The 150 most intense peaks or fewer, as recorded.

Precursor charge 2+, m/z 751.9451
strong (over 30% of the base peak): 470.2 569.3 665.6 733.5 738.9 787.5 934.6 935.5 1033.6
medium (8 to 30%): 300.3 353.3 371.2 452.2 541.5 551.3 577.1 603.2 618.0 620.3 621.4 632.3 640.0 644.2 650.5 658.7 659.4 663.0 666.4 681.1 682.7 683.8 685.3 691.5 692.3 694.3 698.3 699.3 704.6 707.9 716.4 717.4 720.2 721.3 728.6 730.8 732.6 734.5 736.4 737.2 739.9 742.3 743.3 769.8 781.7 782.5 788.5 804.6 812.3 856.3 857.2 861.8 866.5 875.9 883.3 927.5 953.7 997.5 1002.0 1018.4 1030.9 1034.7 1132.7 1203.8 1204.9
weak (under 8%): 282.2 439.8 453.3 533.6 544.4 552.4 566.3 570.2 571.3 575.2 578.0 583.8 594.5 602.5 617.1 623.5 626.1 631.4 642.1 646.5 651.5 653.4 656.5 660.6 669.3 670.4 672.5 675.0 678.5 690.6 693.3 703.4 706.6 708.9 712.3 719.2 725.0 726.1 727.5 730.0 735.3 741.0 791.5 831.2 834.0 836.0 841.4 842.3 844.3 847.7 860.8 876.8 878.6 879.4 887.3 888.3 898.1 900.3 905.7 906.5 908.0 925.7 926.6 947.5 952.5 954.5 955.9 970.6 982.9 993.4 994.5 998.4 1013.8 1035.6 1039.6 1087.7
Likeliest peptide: SIVAVVFPISETLK, confident, 99%
PTMs: none | Formula: C71H119N15O20 | Precursor mass error: +0.0 ppm | Intensity explained: 30% | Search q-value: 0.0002 | Taxon: Ceratopteris richardii | Measured neutral mass: 1501.876 Da
Interpreted peaks: b3-H2O+ (282.2); b3+ (300.3); b4+ (371.2); b5+ (470.2); a6+ (541.5); b6-H2O+ (551.3); b6-H2O+ M+1 (552.4); b6+ (569.3); b6+ M+1 (570.2); y6+ (690.6); b7+ (716.4); b7+ M+1 (717.4); y7+ (787.5); y7+ M+1 (788.5); b9+ (926.6); y8+ (934.6); y8+ M+1 (935.5); y9+ (1033.6); y9+ M+1 (1034.7); y10+ (1132.7); y11+ (1203.8); y11+ M+1 (1204.9)

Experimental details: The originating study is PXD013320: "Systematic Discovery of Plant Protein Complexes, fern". The sample originates from Ceratopteris richardii. Sample conditions: run type: fraction series; material: frond extract; extract: native extract, size exclusion chromatography. Digested with trypsin. What were the spectra measured on? Orbitrap Fusion. Fragment masses are of low resolution, good to about 0.5 m/z.